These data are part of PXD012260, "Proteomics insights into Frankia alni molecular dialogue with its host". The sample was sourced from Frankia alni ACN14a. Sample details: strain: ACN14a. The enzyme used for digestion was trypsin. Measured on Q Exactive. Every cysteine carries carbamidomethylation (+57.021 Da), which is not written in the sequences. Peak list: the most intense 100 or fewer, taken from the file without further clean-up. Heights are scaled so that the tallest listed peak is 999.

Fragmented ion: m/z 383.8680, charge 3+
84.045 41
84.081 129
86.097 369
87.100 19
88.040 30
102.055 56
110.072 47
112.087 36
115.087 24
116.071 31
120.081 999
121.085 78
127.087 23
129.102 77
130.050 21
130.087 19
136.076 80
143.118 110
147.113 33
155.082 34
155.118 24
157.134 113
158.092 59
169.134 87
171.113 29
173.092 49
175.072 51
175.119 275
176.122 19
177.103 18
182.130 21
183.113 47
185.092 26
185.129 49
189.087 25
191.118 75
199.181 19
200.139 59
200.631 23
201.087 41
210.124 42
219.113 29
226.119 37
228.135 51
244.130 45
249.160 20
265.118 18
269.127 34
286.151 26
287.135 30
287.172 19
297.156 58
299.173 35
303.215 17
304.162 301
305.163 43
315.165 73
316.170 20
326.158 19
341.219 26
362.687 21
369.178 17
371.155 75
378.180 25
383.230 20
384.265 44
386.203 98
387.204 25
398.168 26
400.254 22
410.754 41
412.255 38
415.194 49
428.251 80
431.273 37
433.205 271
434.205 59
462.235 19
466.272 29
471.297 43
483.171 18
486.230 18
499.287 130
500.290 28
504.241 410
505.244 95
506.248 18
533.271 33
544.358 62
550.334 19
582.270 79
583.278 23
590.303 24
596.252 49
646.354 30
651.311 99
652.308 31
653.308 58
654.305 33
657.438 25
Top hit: DKAIAFAEER (99%)
Modified residues: none | Theoretical neutral mass: 1148.5826 Da | Explained intensity: 68% | From protein: Argininosuccinate synthase (argG, Q0RFB2) | Position in protein: 153-162 | Taxon: Frankia alni | Measured neutral mass: 1148.582 Da | Order not shown by the fragments: D1-K2
Peak assignments:
84.045  imm. E-18
84.081  imm. K-17
86.097  imm. L/I
87.100  imm. L/I iso1
88.040  a1
102.055  imm. E
112.087  imm. R-17
120.081  imm. F
121.085  imm. F iso1
157.134  internal AI-28
158.092  y1-17
173.092  internal AE-28
175.119  y1
176.122  y1 iso1
185.129  internal AI
191.118  internal AF-28
200.139  internal KA
201.087  internal AE
219.113  internal AF
226.119  b2-18
244.130  b2
286.151  y2-18
287.135  y2-17
287.172  a3
297.156  b3-18
304.162  y2
305.163  y2 iso1
315.165  b3
316.170  b3 iso1
326.158  y5(2+)
400.254  a4
415.194  y3-18
428.251  b4
433.205  y3
434.205  y3 iso1
486.230  y4-18
499.287  b5
500.290  b5 iso1
504.241  y4
505.244  y4 iso1
506.248  y4 iso2
646.354  b6
651.311  y5